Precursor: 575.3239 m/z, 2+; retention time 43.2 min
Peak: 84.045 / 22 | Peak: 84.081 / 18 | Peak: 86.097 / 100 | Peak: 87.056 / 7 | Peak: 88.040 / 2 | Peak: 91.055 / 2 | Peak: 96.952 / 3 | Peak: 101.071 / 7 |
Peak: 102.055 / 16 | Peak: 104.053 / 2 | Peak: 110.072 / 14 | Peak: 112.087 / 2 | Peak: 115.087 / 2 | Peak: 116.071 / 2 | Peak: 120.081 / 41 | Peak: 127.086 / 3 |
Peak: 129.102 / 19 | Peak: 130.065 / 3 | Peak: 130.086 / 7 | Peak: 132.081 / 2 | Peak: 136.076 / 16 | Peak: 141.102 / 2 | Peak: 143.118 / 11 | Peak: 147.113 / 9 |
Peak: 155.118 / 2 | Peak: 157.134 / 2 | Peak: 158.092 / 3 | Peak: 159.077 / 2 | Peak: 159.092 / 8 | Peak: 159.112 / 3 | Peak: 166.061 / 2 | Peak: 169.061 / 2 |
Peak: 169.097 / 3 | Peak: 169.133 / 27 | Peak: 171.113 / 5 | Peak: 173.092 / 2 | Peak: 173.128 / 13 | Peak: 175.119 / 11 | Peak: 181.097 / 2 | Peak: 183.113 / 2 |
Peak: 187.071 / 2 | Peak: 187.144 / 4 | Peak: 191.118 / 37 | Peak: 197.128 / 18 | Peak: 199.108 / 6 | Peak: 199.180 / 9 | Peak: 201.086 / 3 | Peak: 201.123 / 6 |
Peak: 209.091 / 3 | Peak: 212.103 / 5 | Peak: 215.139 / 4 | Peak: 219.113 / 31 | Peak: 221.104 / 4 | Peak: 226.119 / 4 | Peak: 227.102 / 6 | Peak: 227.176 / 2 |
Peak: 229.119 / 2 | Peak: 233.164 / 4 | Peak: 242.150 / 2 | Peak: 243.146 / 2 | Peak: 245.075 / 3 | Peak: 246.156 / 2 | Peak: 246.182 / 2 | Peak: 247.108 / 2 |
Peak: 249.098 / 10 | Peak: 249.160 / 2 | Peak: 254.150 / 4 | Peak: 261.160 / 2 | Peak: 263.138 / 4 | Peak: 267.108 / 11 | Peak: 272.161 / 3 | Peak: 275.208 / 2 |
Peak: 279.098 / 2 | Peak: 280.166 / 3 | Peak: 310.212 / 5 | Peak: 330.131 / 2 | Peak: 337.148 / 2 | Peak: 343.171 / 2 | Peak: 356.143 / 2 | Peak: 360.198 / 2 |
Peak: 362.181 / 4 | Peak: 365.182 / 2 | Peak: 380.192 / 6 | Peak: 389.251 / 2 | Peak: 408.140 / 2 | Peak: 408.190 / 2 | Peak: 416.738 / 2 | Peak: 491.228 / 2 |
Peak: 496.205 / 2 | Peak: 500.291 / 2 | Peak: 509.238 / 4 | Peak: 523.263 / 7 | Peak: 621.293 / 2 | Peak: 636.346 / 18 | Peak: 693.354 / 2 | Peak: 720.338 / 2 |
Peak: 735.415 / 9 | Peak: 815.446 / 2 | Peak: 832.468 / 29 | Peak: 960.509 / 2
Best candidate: AFVPVLYNAR - confident, 99%
PTMs: none
Molecular formula: C55H84N14O13
Mass error: -0.9 ppm
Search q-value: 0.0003
Stretches of unproven order: A1-F2
Assignments:
175.119 y1
246.156 y2
360.198 y3
523.263 y4
636.346 y5
735.415 y6
832.468 y7
416.738 y7^2+
219.113 b2
158.092 y1-NH3
343.171 y3-NH3
815.446 y7-NH3
191.118 a2
169.133 internal VP-CO
197.128 internal VP
310.212 internal PVL
86.097 immonium L/I
87.056 immonium N
112.087 immonium R-NH3
120.081 immonium F
136.076 immonium Y

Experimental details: Digestion was done with trypsin. Spectra were acquired by HCD fragmentation.